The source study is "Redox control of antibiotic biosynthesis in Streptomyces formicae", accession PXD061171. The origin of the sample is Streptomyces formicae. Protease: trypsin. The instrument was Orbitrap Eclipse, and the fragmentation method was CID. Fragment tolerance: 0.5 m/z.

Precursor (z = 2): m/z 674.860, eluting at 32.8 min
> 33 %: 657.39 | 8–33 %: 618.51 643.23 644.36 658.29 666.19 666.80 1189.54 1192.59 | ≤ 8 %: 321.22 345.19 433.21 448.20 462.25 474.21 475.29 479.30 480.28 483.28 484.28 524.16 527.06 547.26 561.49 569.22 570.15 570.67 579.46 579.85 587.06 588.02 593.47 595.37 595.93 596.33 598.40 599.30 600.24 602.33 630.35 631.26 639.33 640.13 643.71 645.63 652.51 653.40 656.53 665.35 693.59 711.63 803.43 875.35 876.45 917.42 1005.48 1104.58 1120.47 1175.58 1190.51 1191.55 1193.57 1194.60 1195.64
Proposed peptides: {"(+304.21)-QNAQEEVAR": "90%"}
Formula: C49[13C]7H94N16[15N]2O20
Monoisotopic mass: 1347.7067 Da
Bond coverage: 3 of 8
Organism: Streptomyces formicae
Order not fixed by the main ion series: N2-A3, Q4-E6, V7-R9
Assigned peaks: y3 (345.19), b1 (433.21), b3 (618.51), b3-H2O (600.24), prec-H2O^2+ (666.19), prec-NH3^2+ (666.80)